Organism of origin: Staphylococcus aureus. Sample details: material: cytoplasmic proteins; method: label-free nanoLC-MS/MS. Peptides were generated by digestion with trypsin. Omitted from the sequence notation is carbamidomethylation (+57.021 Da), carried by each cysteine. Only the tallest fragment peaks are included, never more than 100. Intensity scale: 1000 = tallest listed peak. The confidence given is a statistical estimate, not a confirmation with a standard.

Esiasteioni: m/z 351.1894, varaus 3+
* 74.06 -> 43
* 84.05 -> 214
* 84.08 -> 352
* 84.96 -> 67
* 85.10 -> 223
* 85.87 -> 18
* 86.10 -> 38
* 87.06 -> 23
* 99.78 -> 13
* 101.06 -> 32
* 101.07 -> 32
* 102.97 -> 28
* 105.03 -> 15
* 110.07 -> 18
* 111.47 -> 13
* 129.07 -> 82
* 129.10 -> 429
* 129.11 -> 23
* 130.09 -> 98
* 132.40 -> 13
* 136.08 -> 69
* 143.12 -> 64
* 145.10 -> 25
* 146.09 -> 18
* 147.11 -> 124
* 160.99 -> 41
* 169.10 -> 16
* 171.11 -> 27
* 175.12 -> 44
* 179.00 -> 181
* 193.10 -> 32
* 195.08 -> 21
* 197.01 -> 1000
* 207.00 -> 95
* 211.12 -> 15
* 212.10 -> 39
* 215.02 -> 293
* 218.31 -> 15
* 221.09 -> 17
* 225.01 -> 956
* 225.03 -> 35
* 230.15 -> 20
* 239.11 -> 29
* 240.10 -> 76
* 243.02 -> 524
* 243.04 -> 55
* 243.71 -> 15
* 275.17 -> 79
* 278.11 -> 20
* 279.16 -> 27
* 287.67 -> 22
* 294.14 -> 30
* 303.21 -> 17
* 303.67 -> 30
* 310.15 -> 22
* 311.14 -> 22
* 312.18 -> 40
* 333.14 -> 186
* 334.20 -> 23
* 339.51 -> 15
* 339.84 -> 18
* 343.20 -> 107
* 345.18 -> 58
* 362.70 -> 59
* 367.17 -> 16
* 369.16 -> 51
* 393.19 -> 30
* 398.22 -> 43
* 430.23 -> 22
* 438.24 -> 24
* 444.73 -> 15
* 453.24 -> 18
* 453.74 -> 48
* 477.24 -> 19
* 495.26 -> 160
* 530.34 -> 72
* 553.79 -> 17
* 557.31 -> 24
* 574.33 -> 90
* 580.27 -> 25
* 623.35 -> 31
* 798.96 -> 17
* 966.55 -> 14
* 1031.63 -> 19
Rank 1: QQATKGYGAK
Conf.: 99%
Formula: C45H74N14O15
Theoretical neutral mass: 1050.5458 Da
Residues whose order the peaks leave open: G8-A9
Explained peaks:
m/z 129.10: y1-H2O
m/z 84.08: imm K-NH3
m/z 84.05: imm Q-NH3
m/z 495.26: y5
m/z 147.11: y1
m/z 130.09: y1-NH3
m/z 275.17: y3
m/z 240.10: b2-NH3
m/z 136.08: imm Y
m/z 362.70: y7++
m/z 345.18: parent-H2O+++
m/z 453.74: y9-NH3++
m/z 398.22: y8++
m/z 74.06: y1++
m/z 312.18: y6++
m/z 101.07: a1
m/z 623.35: y6
m/z 303.67: y6-NH3++
m/z 239.11: b2-H2O
m/z 279.16: b5++
m/z 438.24: y4
m/z 557.31: b5
m/z 311.14: b3-NH3
m/z 310.15: b3-H2O
m/z 453.24: y9-H2O++